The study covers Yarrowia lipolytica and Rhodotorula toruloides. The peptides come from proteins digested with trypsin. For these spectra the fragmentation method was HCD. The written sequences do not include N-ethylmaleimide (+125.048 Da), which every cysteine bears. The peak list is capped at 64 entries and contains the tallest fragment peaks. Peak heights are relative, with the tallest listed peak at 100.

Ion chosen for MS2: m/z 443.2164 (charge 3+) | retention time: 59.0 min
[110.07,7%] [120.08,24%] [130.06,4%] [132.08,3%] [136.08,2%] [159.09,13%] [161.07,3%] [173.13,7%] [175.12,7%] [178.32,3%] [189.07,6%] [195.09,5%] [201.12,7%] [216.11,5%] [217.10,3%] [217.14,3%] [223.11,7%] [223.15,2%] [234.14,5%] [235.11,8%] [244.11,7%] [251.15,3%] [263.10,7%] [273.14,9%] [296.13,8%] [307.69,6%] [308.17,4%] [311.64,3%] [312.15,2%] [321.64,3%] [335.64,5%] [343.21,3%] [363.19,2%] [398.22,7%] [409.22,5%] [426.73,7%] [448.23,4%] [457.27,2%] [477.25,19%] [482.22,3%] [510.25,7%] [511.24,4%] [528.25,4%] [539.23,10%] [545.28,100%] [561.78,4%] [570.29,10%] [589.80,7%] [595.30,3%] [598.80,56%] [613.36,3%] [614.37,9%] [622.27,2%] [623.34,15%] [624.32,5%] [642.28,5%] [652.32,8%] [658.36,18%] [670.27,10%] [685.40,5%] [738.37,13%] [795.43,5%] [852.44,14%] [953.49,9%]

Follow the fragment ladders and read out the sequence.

Given a precursor m/z of 443.2164 and a charge of 3+, the neutral mass equals 1326.627 Da.

In the y series, reading runs from the C-terminus and begins at water plus a proton (19.018):
y1 175.12: +156.10 = R
y3 448.23: +273.11 = a gap, perhaps S + W
y4 545.28: +97.05 = P
y5 658.36: +113.08 = L/I
y6 795.43: +137.07 = H
y7 852.44: +57.01 = G
y8 953.49: +101.05 = T
From the last y ion to the intact peptide (MH+): 374.14 = a gap that this step does not resolve

Stepping through the b ions from the N-terminus, beginning from a proton (1.007):
b2 189.07: +188.06 = a gap, perhaps G + M, or S + T
b 670.27: +481.20 = a gap that this step does not resolve

Joining the ladders at b 189.07 and y 953.49: 186.08 = W

Combined: (188.06 Da)WTGHLP(273.11 Da)R. These steps give only the mass of each gap. L = Leu or Ile.

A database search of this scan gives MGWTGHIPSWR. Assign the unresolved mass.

188.06 = MG (calculated 188.062)
273.11 = SW (calculated 273.111)
Its calculated mass is 1326.629 Da, and the precursor gives 1326.627.

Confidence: 99%
Peak identities: 110.07 immonium H, 159.09 immonium W, 161.07 a(2), 175.12 y(1), 189.07 b(2), 195.09 int GH, 216.11 int GW-CO, 223.15 int HI-CO, 244.11 int GW, 251.15 int HI, 273.14 y(4)^2+, 296.13 int TGH, 308.17 int GHI, 335.64 b(6)^2+, 398.22 y(6)^2+, 409.22 int TGHI, 426.73 y(7)^2+, 448.23 y(3), 477.25 y(8)^2+, 482.22 int WTGH, 528.25 y(4)-NH3, 545.28 y(4), 561.78 y(9)-NH3^2+, 570.29 y(9)^2+, 589.80 y(10)-H2O^2+, 598.80 y(10)^2+, 642.28 a(6), 658.36 y(5), 670.27 b(6), 795.43 y(6), 852.44 y(7), 953.49 y(8)